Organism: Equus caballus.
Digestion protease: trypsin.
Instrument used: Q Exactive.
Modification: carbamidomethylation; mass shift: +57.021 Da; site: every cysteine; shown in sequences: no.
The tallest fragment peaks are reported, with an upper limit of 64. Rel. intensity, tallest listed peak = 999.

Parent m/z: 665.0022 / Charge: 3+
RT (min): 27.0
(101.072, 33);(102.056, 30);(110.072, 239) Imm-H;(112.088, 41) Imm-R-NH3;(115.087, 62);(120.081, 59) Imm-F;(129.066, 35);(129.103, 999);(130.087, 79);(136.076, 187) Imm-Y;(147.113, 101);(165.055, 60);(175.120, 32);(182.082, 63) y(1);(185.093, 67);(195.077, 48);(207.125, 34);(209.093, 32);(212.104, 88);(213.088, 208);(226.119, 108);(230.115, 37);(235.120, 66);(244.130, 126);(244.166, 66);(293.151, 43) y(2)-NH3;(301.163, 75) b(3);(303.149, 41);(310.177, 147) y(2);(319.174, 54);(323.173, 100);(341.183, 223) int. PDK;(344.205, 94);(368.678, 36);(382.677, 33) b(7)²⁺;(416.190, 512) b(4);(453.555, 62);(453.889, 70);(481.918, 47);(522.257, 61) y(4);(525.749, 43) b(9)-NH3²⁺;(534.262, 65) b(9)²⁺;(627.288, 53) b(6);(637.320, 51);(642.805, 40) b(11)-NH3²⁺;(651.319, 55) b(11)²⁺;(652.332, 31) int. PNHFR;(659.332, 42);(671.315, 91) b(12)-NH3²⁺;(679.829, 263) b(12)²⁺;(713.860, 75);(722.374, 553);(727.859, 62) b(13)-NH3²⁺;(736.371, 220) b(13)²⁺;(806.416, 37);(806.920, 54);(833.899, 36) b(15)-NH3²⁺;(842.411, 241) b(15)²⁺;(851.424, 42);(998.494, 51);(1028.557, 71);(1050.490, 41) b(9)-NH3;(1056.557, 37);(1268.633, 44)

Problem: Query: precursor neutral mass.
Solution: First m/z − 1.00728, then × 3: 1991.985 Da.

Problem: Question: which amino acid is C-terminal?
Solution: Tyrosine (Y)

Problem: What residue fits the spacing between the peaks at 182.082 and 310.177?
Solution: Delta = 128.095; match: lysine (K) (residue mass 128.095).

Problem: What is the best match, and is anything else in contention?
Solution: SGRDPNHFRPHGLPDKY, probability 99%

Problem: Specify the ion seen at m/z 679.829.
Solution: The peak at m/z 679.829 is b(12)²⁺: the first 12 residues (SGRDPNHFRPHG), charge 2+.

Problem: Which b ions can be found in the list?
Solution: b3, b4, b6, b7, b9, b11, b12, b13 and b15.

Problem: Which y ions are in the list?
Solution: y1, y2 and y4.